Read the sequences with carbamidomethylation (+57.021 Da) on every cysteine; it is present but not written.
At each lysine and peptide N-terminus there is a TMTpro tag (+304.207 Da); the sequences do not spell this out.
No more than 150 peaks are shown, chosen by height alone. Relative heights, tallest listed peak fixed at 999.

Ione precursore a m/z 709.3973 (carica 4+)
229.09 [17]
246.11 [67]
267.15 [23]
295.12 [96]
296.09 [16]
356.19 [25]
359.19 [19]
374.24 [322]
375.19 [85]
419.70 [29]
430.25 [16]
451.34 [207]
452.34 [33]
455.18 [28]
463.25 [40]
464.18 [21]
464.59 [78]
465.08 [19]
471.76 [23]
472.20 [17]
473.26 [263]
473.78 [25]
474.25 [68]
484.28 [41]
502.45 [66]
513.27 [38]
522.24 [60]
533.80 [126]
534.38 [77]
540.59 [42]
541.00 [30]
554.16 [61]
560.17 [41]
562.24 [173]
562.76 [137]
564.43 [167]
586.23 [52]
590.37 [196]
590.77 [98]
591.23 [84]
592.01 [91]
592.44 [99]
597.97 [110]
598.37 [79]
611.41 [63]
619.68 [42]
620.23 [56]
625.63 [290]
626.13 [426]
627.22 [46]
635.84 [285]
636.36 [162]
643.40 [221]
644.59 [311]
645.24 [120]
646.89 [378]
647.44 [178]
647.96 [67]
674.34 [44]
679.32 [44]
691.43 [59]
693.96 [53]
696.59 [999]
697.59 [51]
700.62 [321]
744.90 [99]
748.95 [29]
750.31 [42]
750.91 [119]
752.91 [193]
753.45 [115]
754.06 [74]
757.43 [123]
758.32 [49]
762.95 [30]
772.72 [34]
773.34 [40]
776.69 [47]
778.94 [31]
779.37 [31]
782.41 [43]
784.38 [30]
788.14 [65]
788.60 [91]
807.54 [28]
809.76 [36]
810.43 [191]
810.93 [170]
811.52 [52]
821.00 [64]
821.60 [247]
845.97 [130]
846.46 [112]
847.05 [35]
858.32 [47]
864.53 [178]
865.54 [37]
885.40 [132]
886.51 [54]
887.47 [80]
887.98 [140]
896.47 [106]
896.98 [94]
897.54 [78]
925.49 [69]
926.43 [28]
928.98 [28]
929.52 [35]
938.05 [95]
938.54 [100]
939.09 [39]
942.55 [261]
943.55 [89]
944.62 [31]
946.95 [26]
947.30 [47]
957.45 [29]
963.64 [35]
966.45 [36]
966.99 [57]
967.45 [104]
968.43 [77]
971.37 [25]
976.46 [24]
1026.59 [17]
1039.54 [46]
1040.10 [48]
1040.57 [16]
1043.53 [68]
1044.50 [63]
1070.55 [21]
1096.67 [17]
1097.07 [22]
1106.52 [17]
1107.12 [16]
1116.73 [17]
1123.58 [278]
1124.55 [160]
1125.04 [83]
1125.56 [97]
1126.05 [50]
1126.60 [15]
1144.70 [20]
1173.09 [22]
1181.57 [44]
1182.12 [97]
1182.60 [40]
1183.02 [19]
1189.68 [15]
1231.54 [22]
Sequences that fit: {"HAPLDEVLLVLDATTGQNGLVQAR": "firm, 99%"}
Modifications: only the fixed ones; Monoisotopic mass: 2833.5622 Da; Precursor error: -0.8 ppm; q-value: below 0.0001; From protein: Signal recognition particle receptor FtsY (ftsY, A0A291QGP8); Location: 343-366; Residues whose order the peaks leave open: H1-A2, P3-E6, G16-Q17, A23-R24
Ion assignments: 246.11 y2, 374.24 y3, 375.19 y3 iso1, 473.26 y4, 513.27 b2, 533.80 b7^2, 590.37 b8^2, 592.44 b3-18, 643.40 y6, 646.89 b9^2, 696.59 b10^2, 752.91 b11^2, 757.43 y7, 758.32 y7 iso1, 810.93 b12^2, 845.97 b13^2, 885.40 y8 or y17^2, 896.47 b14^2, 938.05 b15-18^2, 942.55 y9, 943.55 y9 iso1, 967.45 b6, 968.43 b6 iso1, 1043.53 y10, 1125.04 b19^2, 1182.12 b20^2

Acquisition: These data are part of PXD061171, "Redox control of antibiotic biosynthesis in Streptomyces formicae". This sample is of Streptomyces formicae origin. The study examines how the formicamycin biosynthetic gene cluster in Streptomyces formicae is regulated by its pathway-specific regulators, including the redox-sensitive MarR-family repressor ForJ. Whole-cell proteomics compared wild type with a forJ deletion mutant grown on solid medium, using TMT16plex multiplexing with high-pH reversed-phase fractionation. Protease: trypsin. The measurements used Orbitrap Eclipse as the mass spectrometer and CID for fragmentation. Fragment m/z values are accurate only to about 0.5.